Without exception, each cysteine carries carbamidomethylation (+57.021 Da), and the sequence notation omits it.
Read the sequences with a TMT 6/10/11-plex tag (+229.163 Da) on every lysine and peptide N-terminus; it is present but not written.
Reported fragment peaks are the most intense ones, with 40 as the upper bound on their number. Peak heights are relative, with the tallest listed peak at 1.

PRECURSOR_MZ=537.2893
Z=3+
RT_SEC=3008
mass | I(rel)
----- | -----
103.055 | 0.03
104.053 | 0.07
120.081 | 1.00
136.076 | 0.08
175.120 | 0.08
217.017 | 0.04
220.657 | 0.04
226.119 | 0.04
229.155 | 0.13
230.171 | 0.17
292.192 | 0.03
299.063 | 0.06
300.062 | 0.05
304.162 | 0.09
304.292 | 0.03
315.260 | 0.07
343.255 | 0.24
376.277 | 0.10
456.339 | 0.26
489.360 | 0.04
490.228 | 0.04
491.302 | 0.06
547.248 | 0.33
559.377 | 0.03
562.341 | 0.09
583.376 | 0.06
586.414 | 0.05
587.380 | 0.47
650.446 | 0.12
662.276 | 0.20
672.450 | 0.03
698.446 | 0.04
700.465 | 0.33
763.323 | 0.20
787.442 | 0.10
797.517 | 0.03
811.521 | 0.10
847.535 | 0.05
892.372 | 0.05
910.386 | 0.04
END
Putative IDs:
* IIMLFTDGGEER (very strong)
Molecular formula: C68[13C]4H117N16[15N]O22S; Monoisotopic mass: 1608.8384 Da; Mass error: +4.7 ppm; Share of listed intensity explained: 72%; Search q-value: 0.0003; Source protein: Voltage-dependent calcium channel subunit alpha-2/delta-1 (Cacna2d1, P54290); Position in protein: 356-367; Taxon: Rattus norvegicus
Peak labels: 175.12: y1+; 304.16: y2+; 490.23: y4+; 547.25: y5+; 662.28: y6+; 763.32: y7+; 910.39: y8+; 343.26: b1+; 456.34: b2+; 587.38: b3+; 700.47: b4+; 847.54: b5+; 315.26: a1+; 104.05: immonium M; 120.08: immonium F; 230.17: whole tag

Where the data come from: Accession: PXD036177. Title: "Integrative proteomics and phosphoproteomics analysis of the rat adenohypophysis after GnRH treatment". The sample was sourced from Rattus norvegicus. Sample details: material: adenohypophysis; multiplexed conditions: negative control and GnRH (gonadorelin) treated. The peptides result from digestion with trypsin. Setup: Q Exactive HF, HCD.